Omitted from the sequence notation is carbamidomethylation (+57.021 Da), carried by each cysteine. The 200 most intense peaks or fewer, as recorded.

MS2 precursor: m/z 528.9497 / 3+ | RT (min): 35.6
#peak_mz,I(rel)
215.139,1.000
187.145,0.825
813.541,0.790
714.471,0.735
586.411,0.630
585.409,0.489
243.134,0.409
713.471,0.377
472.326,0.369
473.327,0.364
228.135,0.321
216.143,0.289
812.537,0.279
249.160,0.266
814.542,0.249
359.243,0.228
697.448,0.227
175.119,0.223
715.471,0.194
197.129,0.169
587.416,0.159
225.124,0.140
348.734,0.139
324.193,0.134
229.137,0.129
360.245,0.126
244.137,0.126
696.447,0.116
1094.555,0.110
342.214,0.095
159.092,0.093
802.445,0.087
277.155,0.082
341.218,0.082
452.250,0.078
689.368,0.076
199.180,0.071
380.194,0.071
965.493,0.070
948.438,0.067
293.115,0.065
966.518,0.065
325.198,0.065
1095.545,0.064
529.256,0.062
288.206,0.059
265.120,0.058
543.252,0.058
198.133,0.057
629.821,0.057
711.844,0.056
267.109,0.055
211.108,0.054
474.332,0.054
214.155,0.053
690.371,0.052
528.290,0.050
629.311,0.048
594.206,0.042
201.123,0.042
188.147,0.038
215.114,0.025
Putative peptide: TLIYEYIHEIYK (prob. 99%)
Elemental formula: C77H113N15O21
Intensity explained: 24%
Bond coverage: 5 of 11
Order taken from the database: T1-L2, E5-Y6, H8-K12
Peak identities: {"187.145": "a(2)", "188.147": "a(2) iso1", "197.129": "b(2)-H2O", "198.133": "b(2)-H2O iso1", "215.139": "b(2)", "216.143": "b(2) iso1", "380.194": "internal-IHE", "629.311": "y(9)^2+", "689.368": "y(5)", "690.371": "y(5) iso1", "802.445": "y(6)", "1094.555": "y(8)"}
Apparently also in the isolation window: EIVQILALR [z=2] - y(1) 175.119, b(2) 243.134, y(2) 288.206, y(3) 359.243, y(4) 472.326, y(5) 585.409, y(6) 713.471, y(7) 812.537

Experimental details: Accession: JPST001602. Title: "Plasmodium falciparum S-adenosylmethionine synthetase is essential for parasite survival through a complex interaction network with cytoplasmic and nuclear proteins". Conditions of this sample: organism: Plasmodium falciparum; strain: NF54; extract: streptavidin pull-down of biotinylated proteins; method: nanoLC-MS/MS Orbitrap Exploris 480 DDA positive mode. Protein cleavage by trypsin. Note that fragmentation was by HCD.